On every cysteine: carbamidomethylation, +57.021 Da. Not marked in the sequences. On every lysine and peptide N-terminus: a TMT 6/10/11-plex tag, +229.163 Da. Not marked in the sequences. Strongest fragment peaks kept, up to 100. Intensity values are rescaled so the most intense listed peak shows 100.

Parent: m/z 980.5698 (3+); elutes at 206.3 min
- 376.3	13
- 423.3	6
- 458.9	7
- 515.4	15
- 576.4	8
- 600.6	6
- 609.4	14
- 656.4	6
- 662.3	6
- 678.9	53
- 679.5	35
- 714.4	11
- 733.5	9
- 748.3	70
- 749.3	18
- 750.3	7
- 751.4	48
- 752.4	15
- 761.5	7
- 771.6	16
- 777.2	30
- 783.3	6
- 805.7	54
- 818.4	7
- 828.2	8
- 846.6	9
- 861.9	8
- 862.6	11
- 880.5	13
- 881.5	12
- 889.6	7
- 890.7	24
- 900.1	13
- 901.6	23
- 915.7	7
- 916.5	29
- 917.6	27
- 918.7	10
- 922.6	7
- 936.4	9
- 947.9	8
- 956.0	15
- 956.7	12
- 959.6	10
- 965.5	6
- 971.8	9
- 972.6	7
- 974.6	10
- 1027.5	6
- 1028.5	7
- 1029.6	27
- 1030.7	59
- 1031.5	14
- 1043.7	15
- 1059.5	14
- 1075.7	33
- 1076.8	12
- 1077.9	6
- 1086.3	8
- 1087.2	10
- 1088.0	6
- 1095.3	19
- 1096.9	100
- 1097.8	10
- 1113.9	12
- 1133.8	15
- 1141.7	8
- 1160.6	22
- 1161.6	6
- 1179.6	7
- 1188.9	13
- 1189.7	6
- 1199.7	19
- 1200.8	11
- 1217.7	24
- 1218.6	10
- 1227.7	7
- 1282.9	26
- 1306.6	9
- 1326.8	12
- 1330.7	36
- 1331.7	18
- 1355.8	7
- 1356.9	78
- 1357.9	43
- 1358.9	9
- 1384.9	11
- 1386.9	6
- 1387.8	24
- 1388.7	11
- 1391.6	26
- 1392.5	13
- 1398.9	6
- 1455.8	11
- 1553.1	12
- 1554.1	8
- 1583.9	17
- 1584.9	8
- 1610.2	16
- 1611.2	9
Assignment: VSGCDPAIMGIGPVPAITGALKK, secure, 99%
Modifications: only the fixed ones; Chemical formula: C123[13C]12H230N29[15N]3O35S2; Theoretical neutral mass: 2938.6956 Da; Mass error: -2.7 ppm; Explained intensity: 56%; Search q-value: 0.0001; Protein: 3-ketoacyl-CoA thiolase, mitochondrial (Acaa2, P13437); Protein's organism: Rattus norvegicus; Termini: one end was not made by the enzyme
What each peak is:
376.3 → y1
733.5 → y2
846.6 → y3
1075.7 → y6
1188.9 → y7
1356.9 → y9
678.9 → y9²⁺
1553.1 → y11
777.2 → y11²⁺
1610.2 → y12
805.7 → y12²⁺
890.7 → y14²⁺
956.0 → y15²⁺
1096.9 → y18²⁺
1306.6 → y22²⁺
748.3 → b5
916.5 → b7
1029.6 → b8
1160.6 → b9
1217.7 → b10
1330.7 → b11
1387.8 → b12
1583.9 → b14
1282.9 → b22²⁺
1199.7 → b10-H2O
1095.3 → b21-H2O²⁺
749.3 → b5 M+1
1076.8 → y6 M+1
1161.6 → b9 M+1
1189.7 → y7 M+1
1200.8 → b10-H2O M+1
1218.6 → b10 M+1
1331.7 → b11 M+1
1357.9 → y9 M+1
1388.7 → b12 M+1
1554.1 → y11 M+1
1584.9 → b14 M+1
1611.2 → y12 M+1

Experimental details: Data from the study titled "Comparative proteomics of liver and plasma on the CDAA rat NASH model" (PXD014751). Species: Rattus norvegicus. Recorded for this sample: strain: Han Wistar (RjHan:WI); time: 12 weeks on diet; diet: CDAA and CSAA animals mixed in one TMT plex. Proteins were subjected to digestion with trypsin. Run on Orbitrap Fusion Lumos, fragmented with CID. Fragment m/z values are accurate only to about 0.5.